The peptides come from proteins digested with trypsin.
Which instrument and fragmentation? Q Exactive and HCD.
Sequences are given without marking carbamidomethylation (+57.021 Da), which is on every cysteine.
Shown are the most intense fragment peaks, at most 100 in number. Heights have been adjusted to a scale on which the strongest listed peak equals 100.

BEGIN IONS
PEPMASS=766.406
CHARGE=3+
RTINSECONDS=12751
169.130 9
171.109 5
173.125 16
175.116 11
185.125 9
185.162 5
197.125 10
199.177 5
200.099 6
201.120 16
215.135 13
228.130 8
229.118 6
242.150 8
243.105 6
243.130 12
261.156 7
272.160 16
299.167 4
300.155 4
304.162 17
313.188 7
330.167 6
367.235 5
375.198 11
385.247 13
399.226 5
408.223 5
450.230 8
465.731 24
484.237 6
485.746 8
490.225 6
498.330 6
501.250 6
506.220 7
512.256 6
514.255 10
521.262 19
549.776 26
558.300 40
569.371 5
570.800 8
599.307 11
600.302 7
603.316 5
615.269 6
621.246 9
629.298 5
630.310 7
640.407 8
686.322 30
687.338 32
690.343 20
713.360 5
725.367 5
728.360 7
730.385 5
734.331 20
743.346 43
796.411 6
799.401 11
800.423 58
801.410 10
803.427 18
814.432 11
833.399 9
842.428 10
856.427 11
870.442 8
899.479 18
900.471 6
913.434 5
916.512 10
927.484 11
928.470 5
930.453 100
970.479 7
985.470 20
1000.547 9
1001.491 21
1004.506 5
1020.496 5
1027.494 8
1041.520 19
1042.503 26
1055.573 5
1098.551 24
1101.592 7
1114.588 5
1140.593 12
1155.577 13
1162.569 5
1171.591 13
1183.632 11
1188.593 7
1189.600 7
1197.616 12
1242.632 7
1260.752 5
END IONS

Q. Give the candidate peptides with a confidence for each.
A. SLETAQIALQAGLAPVLDSDER
Est. probability: 99%

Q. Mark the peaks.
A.
- 304.162: y2
- 506.220: y4
- 621.246: y5
- 734.331: y6
- 833.399: y7
- 930.453: y8
- 465.731: y8²⁺
- 1001.491: y9
- 501.250: y9²⁺
- 1171.591: y11
- 1242.632: y12
- 330.167: b3
- 630.310: b6
- 814.432: b8
- 1055.573: b10
- 1183.632: b12
- 913.434: y8-NH3
- 484.237: b5-H2O
- 242.150: int(AGL)
- 313.188: int(AQI)

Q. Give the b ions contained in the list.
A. b3, b6, b8, b10 and b12.

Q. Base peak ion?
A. m/z 930.453 is labelled y8, which refers to the last 8 residues (PVLDSDER), charge 1+.